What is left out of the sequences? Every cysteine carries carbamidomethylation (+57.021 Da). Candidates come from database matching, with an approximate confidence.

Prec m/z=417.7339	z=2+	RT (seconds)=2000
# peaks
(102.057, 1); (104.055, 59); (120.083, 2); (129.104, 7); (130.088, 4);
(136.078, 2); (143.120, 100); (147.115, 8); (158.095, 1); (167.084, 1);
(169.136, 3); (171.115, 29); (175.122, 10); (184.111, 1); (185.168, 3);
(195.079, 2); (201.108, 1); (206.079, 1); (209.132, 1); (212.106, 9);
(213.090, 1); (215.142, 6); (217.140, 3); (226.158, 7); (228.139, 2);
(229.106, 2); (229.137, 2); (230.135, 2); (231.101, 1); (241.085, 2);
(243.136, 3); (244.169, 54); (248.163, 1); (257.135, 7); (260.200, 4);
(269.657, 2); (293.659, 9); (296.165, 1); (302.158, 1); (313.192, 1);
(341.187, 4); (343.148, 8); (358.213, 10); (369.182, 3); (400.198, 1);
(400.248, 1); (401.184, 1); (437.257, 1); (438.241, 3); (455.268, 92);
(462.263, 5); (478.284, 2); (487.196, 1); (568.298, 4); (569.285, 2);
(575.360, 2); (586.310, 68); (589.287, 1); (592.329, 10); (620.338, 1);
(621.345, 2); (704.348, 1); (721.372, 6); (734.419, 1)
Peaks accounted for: 175.122 y1 +R, 478.284 y4 +GFV, 592.329 y5 +N, 721.372 y6 +E, 243.136 b2 +IE, 158.095 y1-NH3, 704.348 y6-NH3, 215.142 a2, 102.057 Imm-E, 120.083 Imm-F
Ranking: {"IENGFVR": "90%"}
Calculated mass: 833.4396 Da
Precursor mass error: +16.4 ppm
Share of listed intensity explained: 7%
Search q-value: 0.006
Source protein: N-acetylglucosamine-6-phosphate deacetylase (nagA, A0A2R7ZXS8)
Residues: 18-24
Measured neutral mass: 833.453 Da

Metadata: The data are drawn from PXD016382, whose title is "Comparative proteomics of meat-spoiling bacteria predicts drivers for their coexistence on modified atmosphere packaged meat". Experimental condition: material: bacterial cells; medium: meat simulation medium; time: exponential growth phase. The proteins were cleaved with trypsin. Tandem mass spectra were obtained on Q Exactive HF-X by means of HCD fragmentation.